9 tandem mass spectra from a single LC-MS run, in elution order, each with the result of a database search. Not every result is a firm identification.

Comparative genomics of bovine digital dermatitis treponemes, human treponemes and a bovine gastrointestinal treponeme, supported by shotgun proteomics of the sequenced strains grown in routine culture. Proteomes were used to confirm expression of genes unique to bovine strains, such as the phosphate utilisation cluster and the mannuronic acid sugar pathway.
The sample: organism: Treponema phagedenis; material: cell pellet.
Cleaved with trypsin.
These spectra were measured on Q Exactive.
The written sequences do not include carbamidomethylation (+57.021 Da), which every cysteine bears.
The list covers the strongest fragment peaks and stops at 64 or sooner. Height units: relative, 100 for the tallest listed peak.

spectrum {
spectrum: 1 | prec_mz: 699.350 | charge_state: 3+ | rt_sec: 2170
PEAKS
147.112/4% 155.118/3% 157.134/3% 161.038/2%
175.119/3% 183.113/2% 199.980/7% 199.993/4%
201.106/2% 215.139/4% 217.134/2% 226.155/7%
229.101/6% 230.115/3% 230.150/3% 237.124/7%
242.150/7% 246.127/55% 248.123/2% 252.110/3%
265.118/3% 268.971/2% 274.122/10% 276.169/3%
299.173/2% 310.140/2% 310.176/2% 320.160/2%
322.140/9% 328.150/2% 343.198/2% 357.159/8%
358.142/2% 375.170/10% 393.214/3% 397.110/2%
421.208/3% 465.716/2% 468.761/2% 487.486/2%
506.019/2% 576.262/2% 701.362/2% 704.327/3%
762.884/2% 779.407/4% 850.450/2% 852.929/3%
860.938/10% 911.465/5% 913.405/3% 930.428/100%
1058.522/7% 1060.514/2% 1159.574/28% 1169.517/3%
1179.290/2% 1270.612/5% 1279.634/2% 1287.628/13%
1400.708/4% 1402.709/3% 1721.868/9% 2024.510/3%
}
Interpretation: CLTYGVIQTKPENTQGER via the M+2 peak [98%]
Fragment assignments: 175.119 y1, 215.139 internal LT, 226.155 internal KP, 230.115 internal QT, 230.150 internal TK, 237.124 internal TY-CO, 242.150 internal IQ, 246.127 a2, 265.118 internal TY, 274.122 b2, 320.160 internal YGV, 322.140 internal TYG, 343.198 internal IQT, 357.159 b3-H2O, 375.170 b3, 421.208 internal TYGV, 465.716 y8^2, 704.327 y6, 913.405 y8-NH3, 930.428 y8, 1058.522 y9, 1159.574 y10, 1270.612 y11-NH3, 1287.628 y11, 1400.708 y12

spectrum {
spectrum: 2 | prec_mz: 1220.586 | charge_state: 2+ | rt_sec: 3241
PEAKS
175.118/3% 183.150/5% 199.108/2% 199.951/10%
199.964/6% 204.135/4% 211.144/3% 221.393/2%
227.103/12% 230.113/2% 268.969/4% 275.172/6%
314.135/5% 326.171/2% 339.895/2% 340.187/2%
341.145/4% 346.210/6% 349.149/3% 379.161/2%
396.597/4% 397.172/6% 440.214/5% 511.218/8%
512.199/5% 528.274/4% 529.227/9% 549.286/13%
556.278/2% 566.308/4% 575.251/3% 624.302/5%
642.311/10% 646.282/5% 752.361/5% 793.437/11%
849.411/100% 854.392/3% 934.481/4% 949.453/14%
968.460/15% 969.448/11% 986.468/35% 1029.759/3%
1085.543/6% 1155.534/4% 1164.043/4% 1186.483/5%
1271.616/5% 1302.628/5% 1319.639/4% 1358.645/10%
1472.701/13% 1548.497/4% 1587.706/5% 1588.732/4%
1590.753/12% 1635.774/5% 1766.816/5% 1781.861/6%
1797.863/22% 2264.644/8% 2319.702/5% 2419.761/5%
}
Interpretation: IPESTNPLDNSWVHPENYAAGK via the M+1 peak [99%]
Fragment assignments: 183.150 a2, 199.108 internal PE-CO, 204.135 y2, 211.144 b2, 227.103 internal PE, 275.172 y3, 314.135 internal PES, 326.171 internal PLD, 340.187 b3, 341.145 internal PEN, 346.210 y4, 349.149 internal NYA, 440.214 internal NPLD, 528.274 b5, 529.227 internal PESTN, 575.251 internal PENYA, 624.302 b6-H2O, 642.311 b6, 646.282 internal PENYAA, 752.361 y7, 849.411 y8, 949.453 b9-H2O, 968.460 y9-H2O, 969.448 y9-NH3, 986.468 y9, 1085.543 y10, 1271.616 y11, 1358.645 y12, 1472.701 y13, 1587.706 y14, 1590.753 b14, 1797.863 y16

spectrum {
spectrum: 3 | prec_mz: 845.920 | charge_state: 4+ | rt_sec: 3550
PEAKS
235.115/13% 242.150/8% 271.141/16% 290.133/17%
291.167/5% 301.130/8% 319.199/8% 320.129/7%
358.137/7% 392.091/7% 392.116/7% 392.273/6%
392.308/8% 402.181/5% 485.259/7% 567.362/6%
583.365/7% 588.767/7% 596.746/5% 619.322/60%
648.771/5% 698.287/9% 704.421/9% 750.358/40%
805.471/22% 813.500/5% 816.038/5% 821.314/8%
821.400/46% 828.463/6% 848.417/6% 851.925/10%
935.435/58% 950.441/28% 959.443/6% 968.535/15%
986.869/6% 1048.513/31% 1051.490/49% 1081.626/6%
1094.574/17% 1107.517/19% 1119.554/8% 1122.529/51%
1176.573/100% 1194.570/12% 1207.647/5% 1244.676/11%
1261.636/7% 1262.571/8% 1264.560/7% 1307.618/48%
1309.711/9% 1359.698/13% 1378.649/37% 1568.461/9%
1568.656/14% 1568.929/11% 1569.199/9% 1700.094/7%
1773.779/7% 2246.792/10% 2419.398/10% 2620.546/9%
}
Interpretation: WMSEPHVPTQAIEAVNNNDYLYTHGLLHK via the M+3 peak [80%]; else something unlisted [20%]
Fragment assignments: 290.133 a2, 567.362 y5, 588.767 b10-NH3^2, 704.421 y6, 805.471 y7, 968.535 y8, 1048.513 y18-H2O^2, 1081.626 y9, 1244.676 y10, 1264.560 b11, 1359.698 y11

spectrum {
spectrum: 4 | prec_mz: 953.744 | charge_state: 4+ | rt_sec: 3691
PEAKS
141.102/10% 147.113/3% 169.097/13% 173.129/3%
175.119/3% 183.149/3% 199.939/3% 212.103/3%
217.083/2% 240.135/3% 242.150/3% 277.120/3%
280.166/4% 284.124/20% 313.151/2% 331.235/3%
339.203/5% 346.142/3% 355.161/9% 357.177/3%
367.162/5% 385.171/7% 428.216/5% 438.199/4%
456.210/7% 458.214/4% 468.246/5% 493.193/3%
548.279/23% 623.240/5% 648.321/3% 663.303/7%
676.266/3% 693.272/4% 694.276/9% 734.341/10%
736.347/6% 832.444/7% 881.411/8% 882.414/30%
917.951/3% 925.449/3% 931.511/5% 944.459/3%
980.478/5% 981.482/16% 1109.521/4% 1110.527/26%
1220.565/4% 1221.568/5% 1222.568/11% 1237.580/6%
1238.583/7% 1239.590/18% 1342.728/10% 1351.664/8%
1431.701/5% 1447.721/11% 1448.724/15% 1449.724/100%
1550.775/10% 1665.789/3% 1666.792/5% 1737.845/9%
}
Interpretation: IGM(+15.99)TQVFNEQGHLMPVTVIQVEPNTVVALKDEEK via the M+2 peak [45%]; else IGMTQVFNEQGHLM(+15.99)PVTVIQVEPNTVVALKDEEK via the M+2 peak [10%]; else something unlisted [45%]
Positional isomers that this scan does not fully resolve.
Fragment assignments under the best match: 147.113 y1, 648.321 y5, 832.444 y7, 931.511 y8, 1221.568 b11, 1222.568 b11 iso1, 1342.728 y12

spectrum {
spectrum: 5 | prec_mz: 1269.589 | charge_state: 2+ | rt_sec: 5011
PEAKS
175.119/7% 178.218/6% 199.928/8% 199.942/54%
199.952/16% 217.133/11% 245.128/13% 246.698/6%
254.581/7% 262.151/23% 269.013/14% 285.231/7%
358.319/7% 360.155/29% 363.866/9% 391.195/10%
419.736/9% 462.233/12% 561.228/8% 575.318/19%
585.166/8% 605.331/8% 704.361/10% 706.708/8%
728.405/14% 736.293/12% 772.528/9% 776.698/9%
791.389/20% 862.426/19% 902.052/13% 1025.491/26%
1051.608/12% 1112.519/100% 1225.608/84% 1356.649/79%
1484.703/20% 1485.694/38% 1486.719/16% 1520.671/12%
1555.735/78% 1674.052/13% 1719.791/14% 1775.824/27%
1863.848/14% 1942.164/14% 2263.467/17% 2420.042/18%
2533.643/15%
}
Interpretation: SLPFDDSGYAQMLSYASELAESR via the M+1 peak [99%]
Fragment assignments: 175.119 y1, 245.128 y2-NH3, 262.151 y2, 360.155 internal PFD, 391.195 y3, 462.233 y4, 575.318 y5, 704.361 y6, 791.389 y7, 862.426 y8, 1025.491 y9, 1112.519 y10, 1225.608 y11, 1356.649 y12, 1484.703 y13, 1485.694 y13 iso1, 1555.735 y14, 1775.824 y16

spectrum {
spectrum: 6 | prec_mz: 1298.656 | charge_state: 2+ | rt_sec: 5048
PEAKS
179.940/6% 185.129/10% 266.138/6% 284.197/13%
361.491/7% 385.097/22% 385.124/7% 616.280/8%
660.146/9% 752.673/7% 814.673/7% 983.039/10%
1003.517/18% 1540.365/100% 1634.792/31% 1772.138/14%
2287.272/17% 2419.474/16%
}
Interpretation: IAVVFWSGTGNTEVMANCILDGLK via the M+1 peak [60%]; else something unlisted [40%]
Fragment assignments: 185.129 b2, 284.197 b3, 1003.517 y9, 1634.792 y15

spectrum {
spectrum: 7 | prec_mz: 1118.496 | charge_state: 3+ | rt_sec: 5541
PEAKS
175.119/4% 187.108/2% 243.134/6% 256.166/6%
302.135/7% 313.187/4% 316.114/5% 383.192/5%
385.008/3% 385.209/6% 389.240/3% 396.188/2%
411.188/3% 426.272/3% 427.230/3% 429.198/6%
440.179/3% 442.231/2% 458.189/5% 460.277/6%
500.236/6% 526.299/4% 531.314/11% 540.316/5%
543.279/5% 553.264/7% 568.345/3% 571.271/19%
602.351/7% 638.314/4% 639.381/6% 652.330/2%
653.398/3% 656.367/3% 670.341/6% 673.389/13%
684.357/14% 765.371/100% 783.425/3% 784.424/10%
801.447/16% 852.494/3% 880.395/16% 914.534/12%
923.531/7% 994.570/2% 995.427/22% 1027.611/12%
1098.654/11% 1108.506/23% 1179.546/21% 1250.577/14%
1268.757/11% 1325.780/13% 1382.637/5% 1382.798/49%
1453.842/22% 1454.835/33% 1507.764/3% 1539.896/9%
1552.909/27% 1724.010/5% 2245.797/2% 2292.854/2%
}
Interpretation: SVDLSTALM(+15.99)DVCNEYAADMAALDDPYMQAR via the M+1 peak [45%]; else SVDLSTALMDVCNEYAADM(+15.99)AALDDPYMQAR via the M+1 peak [40%]; else something unlisted [15%]
Positional isomers that this scan does not fully resolve.
Fragment assignments under the best match: 175.119 y1, 187.108 b2, 256.166 internal AAL, 302.135 b3, 383.192 y6^2, 765.371 y6, 880.395 y7, 995.427 y8, 1108.506 y9, 1179.546 y10, 1250.577 y11

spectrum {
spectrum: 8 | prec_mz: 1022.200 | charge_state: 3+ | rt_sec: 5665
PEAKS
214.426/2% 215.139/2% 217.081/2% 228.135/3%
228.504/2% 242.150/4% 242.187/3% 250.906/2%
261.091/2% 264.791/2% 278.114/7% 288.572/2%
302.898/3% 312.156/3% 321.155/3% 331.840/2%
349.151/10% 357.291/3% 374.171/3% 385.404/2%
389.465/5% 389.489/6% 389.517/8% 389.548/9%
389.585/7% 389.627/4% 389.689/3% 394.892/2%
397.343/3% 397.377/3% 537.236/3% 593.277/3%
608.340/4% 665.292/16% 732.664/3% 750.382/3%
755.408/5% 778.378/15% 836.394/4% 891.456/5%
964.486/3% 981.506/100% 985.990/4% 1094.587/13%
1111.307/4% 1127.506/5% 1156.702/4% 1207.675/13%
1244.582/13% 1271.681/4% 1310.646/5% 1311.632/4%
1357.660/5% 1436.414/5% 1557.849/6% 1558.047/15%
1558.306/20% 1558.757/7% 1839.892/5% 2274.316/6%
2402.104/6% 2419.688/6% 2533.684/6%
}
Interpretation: MEDGENIIKDVIQNSGILIPEFYQIGK via the M+1 peak [70%]; else MEDGENIIKDVIQN(+0.98)SGILIPEFYQIGK [15%]; else something unlisted [15%]
Deamidation and a 13C precursor both add about 1 Da.
Fragment assignments under the best match: 261.091 b2, 374.171 internal PEF, 537.236 internal PEFY, 608.340 y5, 665.292 internal PEFYQ, 755.408 y6, 778.378 internal PEFYQI, 964.486 y8-NH3, 981.506 y8, 1094.587 y9, 1127.506 b10-H2O, 1207.675 y10, 1244.582 b11, 1357.660 b12, 1839.892 b17-NH3

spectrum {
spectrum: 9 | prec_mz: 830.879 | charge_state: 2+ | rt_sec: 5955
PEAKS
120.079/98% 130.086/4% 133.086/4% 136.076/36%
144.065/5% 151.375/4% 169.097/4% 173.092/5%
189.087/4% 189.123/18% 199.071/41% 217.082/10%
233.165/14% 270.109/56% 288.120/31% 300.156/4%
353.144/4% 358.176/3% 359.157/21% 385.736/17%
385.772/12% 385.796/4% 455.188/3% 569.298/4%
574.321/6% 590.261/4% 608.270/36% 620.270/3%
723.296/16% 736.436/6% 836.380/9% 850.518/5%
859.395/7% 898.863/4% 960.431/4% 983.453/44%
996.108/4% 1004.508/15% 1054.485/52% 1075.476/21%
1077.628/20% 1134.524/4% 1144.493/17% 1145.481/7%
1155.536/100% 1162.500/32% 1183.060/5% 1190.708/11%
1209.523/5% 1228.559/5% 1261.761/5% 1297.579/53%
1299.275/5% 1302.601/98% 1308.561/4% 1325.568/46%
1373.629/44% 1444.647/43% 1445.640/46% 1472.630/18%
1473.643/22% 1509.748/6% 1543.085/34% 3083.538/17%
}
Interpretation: DTAAFTAFLDSYFLG with a sodium ion in place of a proton (+21.982 Da) (unlocalised) [90%]
Fragment assignments: 120.079 imm. F, 136.076 imm. Y, 173.092 internal TA, 189.087 a2, 189.123 y2, 199.071 b2-H2O, 217.082 b2, 270.109 b3-H2O, 288.120 b3, 359.157 b4, 723.296 y6, 836.380 y7, 983.453 y8, 1054.485 y9, 1075.476 b10, 1144.493 b11-H2O, 1155.536 y10, 1162.500 b11, 1297.579 a12, 1302.601 y11, 1325.568 b12, 1373.629 y12, 1444.647 a13, 1445.640 a13 iso1, 1472.630 b13, 1473.643 b13 iso1